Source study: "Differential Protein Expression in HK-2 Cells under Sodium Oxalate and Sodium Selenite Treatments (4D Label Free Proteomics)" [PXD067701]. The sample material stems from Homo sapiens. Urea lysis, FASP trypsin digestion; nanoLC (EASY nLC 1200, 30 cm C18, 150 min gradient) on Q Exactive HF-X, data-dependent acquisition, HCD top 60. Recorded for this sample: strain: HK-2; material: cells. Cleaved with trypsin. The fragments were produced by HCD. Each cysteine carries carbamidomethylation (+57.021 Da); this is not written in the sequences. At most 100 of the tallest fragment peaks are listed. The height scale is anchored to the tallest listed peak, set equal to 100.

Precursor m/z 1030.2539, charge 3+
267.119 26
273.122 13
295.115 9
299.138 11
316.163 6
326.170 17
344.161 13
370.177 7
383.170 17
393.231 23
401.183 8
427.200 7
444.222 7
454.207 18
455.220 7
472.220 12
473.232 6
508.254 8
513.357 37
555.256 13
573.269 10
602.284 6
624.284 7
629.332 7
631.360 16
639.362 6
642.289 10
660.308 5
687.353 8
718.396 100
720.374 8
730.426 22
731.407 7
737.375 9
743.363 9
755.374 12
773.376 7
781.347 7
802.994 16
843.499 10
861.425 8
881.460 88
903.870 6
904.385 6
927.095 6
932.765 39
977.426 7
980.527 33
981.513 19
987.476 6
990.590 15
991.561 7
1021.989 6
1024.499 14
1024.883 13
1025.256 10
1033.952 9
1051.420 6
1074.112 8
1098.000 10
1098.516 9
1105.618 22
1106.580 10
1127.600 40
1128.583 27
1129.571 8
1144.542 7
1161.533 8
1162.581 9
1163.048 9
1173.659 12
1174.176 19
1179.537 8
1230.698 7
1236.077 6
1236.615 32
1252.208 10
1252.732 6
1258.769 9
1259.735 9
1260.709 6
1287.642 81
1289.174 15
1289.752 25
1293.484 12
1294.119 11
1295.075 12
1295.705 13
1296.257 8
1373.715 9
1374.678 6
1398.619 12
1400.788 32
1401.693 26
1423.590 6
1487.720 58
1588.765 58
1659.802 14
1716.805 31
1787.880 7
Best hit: KEGNASGVSLLEALDTILPPTRPTDKPLR
Confidence: 0.60
Precursor neutral mass: 3087.740 Da
Annotated peaks:
513.357  y4
639.362  y11^2
802.994  y14^2
1173.659  y21^2
743.363  b8
1259.735  y11-18
1260.709  y11-17